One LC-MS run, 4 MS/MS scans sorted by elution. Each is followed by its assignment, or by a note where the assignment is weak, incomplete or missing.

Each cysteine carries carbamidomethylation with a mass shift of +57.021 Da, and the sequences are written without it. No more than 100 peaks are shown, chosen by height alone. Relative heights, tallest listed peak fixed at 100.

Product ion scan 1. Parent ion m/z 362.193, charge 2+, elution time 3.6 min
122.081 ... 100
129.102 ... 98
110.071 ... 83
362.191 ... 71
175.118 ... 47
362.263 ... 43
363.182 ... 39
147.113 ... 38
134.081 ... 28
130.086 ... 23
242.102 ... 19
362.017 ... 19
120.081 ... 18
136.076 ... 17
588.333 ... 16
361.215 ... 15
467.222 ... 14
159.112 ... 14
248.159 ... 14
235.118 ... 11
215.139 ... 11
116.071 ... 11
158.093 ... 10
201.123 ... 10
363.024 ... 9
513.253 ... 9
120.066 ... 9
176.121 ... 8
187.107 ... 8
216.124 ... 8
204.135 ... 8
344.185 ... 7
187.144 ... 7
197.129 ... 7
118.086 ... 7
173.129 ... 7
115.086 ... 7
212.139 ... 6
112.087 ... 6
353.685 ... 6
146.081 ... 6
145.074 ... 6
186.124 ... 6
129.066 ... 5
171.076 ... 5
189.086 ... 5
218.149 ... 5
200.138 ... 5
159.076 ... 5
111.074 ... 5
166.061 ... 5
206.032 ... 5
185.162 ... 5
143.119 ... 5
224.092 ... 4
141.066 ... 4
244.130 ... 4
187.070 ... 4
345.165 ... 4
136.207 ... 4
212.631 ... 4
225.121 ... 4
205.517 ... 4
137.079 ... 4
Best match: unknown
Observed mass: 722.371 Da

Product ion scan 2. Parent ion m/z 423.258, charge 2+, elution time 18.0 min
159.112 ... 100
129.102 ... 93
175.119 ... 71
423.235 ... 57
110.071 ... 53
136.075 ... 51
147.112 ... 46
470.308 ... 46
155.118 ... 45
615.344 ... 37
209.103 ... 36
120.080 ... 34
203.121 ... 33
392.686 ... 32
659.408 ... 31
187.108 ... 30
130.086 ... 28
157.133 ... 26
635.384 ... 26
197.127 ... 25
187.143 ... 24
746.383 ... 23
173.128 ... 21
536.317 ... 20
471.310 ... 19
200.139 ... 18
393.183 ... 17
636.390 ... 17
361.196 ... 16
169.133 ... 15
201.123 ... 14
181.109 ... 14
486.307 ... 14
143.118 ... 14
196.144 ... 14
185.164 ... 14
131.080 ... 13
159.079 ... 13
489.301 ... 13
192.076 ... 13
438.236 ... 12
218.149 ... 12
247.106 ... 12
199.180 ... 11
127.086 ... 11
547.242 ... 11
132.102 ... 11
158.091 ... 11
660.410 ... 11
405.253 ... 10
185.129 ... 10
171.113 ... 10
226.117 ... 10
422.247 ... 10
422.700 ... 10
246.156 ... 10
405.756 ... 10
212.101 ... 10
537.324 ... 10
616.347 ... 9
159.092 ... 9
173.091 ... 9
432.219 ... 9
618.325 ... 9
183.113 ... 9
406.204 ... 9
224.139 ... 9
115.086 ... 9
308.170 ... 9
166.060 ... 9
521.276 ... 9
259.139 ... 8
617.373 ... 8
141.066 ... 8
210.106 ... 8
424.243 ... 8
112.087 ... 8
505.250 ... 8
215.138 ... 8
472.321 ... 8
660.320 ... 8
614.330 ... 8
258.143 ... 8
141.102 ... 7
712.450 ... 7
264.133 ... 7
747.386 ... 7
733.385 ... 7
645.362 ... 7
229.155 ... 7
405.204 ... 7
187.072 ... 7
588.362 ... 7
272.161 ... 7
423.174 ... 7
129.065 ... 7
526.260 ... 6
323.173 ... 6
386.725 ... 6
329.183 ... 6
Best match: none found
Observed mass: 844.501 Da

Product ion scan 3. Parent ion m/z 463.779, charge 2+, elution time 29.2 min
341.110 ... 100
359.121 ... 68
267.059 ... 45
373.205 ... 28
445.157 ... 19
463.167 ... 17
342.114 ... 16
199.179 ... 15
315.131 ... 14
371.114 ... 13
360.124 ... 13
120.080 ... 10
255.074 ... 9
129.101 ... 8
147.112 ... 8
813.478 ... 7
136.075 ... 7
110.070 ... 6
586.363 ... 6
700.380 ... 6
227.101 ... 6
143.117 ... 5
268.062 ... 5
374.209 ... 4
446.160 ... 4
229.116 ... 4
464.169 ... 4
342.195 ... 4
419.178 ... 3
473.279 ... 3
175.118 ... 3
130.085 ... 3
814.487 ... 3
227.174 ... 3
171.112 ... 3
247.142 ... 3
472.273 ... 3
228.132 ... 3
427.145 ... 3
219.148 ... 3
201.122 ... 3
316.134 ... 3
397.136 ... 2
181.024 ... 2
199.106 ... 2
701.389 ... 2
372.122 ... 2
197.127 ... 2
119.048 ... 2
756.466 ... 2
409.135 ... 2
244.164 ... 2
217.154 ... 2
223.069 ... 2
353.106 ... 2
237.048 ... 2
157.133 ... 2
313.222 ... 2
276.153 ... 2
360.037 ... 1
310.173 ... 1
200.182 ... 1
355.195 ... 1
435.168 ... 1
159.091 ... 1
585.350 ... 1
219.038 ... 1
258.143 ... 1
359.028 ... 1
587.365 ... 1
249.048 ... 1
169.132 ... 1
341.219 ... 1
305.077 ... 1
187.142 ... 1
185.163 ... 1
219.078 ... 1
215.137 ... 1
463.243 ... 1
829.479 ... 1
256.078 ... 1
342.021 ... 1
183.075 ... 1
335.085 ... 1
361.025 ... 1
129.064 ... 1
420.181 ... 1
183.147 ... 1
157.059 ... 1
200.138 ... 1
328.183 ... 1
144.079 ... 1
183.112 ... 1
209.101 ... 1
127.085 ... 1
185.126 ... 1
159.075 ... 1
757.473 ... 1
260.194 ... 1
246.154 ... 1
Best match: ILDIVPEK
Estimated probability: 0.90
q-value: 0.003; Observed mass: 925.543 Da
Assigned peaks: 129.101 is y1-H2O | 130.085 is y1-NH3 | 147.112 is y1 | 199.179 is a2 | 200.182 is a2 isotope | 227.174 is b2 | 258.143 is y2-H2O | 276.153 is y2 | 342.195 is b3 | 355.195 is y3-H2O | 373.205 is y3 | 374.209 is y3 isotope | 472.273 is y4 | 700.380 is y6 | 701.389 is y6 isotope

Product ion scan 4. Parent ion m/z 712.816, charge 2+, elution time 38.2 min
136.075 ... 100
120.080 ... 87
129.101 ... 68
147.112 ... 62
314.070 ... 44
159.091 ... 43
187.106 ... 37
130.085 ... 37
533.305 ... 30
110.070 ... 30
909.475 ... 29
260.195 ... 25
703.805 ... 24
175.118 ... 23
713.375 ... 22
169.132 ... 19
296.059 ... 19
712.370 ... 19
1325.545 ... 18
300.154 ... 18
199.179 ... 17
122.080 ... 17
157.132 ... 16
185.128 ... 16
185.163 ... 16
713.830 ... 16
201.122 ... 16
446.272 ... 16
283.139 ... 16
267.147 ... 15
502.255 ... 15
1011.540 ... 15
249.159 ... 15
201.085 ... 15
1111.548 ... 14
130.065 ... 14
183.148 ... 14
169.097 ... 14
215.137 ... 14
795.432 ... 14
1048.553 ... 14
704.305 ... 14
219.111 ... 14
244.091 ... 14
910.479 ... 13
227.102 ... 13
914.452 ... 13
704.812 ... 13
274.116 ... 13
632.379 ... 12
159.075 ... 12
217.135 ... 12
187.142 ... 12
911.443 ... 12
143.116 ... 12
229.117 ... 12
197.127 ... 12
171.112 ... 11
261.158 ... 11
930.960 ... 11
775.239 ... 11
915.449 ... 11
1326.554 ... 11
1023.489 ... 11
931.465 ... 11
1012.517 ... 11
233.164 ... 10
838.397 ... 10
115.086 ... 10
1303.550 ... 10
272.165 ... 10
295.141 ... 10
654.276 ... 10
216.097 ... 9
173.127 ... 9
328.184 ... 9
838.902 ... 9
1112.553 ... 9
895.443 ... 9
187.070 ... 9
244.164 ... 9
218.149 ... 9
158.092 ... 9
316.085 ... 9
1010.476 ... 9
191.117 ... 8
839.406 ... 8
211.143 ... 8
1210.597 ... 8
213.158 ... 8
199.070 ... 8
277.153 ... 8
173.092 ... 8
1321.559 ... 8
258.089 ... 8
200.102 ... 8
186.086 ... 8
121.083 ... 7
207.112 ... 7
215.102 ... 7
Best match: no peptide assigned
Observed mass: 1423.617 Da

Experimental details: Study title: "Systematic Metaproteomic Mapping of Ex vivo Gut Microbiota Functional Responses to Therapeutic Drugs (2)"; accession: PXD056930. The enzyme used for digestion was trypsin. Instrument: Orbitrap Exploris 480 (fragmentation by HCD).